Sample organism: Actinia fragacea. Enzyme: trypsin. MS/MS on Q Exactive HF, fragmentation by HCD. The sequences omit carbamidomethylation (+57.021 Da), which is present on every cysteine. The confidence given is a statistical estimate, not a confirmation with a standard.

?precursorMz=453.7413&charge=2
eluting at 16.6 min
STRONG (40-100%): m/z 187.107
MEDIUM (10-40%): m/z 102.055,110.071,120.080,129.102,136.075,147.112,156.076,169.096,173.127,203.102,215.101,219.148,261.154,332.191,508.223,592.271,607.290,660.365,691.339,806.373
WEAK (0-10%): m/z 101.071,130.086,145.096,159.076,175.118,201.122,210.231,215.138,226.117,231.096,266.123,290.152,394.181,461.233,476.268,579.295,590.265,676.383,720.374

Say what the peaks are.
mz,ion
187.107,y(2) +PA
266.123,b(3) +GAH
394.181,b(4) +Q
508.223,b(5) +N
607.290,b(6) +V
720.374,b(7) +I
169.096,y(2)-H2O
590.265,b(6)-NH3
101.071,a(2)
579.295,a(6)
110.071,Imm-H

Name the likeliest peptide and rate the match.
GAHQNVIPA (99%)

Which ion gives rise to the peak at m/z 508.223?
The peak at m/z 508.223 belongs to b(5), i.e. the first 5 residues (GAHQN), charge 1+.

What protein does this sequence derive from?
Glyceraldehyde-3-phosphate dehydrogenase (LOC116300146, A0A6P8I9T7, Actinia tenebrosa), residues 200 to 208.

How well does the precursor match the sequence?
The m/z should be 453.7432 in theory, so the error is -4.3 ppm.

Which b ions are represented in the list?
b3, b4, b5, b6 and b7.